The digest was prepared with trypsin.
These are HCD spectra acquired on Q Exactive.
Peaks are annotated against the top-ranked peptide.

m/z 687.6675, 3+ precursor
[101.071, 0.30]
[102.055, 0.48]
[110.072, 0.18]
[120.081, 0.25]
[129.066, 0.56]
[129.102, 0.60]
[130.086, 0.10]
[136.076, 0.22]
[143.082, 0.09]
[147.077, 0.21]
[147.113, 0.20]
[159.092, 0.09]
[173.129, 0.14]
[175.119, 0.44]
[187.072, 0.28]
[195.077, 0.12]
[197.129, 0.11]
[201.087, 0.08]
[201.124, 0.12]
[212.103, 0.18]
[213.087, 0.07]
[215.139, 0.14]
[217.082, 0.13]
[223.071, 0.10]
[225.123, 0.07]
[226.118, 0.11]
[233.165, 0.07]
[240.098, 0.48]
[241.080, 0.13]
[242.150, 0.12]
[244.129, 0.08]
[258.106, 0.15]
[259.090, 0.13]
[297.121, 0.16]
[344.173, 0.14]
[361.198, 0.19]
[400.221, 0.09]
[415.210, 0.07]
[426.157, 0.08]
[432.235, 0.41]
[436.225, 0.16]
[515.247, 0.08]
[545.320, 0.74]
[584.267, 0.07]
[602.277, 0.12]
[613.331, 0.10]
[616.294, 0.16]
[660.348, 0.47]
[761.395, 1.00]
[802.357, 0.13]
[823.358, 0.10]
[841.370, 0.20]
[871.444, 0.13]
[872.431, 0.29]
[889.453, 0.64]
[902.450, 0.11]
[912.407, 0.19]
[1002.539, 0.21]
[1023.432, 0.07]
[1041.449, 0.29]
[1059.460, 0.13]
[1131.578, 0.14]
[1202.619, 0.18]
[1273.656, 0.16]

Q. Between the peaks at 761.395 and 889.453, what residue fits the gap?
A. For a gap of 128.058, the match is glutamine (Q), with residue mass 128.059.

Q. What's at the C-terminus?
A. Arginine [R].

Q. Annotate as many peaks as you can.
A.
175.119 y1 +R
361.198 y2 +W
432.235 y3 +A
545.320 y4 +I
660.348 y5 +D
761.395 y6 +T
889.453 y7 +Q
1002.539 y8 +I
1131.578 y9 +E
1202.619 y10 +A
1273.656 y11 +A
902.450 y16++
258.106 b2 +EQ
1059.460 b10
344.173 y2-NH3
415.210 y3-NH3
871.444 y7-H2O
872.431 y7-NH3
436.225 y7-H2O++
240.098 b2-H2O
241.080 b2-NH3
297.121 b3-H2O
841.370 b8-H2O
912.407 b9-H2O
1041.449 b10-H2O
102.055 a1
143.082 internal-AA
187.072 internal-GE
201.087 internal-AE
217.082 internal-TD
242.150 internal-IQ
244.129 internal-DK
400.221 internal-KAAE
101.071 imm Q
159.092 imm W

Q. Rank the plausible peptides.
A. EQGETDKAAEIQTDIAWR [0.99]

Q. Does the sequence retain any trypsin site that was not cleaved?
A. Count: 1. Location: after K7.

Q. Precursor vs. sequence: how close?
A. The calculated m/z is 687.6676, so the error is -0.2 ppm.

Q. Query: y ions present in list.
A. y1, y2, y3, y4, y5, y6, y7, y8, y9, y10, y11 and y16.